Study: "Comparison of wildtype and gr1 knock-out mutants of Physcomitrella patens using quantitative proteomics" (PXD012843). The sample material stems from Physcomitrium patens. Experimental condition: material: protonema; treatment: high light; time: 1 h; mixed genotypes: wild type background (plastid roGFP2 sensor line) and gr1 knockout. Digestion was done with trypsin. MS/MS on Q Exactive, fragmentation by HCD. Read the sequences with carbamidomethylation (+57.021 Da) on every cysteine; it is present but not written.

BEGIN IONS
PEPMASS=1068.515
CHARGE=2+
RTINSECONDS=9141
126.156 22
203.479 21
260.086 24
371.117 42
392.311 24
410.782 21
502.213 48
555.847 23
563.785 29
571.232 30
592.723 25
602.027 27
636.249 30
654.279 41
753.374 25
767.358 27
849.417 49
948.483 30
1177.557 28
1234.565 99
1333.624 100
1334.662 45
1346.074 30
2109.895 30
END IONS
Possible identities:
- DGSELSTIVGNDVSEQMVQK | 90%
PTMs: none; Monoisotopic mass: 2135.0052 Da; Explained intensity: 52%; Cleavages seen: 7 of 19; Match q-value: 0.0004; Protein match: ATP-grasp domain-containing protein (PHYPA_028352, A0A2K1IK56); Location: 448-467; Order taken from the database: D1-S3, E4-L5, S6-I8, N11-D12, S14-K20
Fragment annotation:
260.086  b3
371.117  b4-H2O
502.213  b5
571.232  b6-H2O
849.417  y7
948.483  y8
1177.557  y10
1234.565  y11
1333.624  y12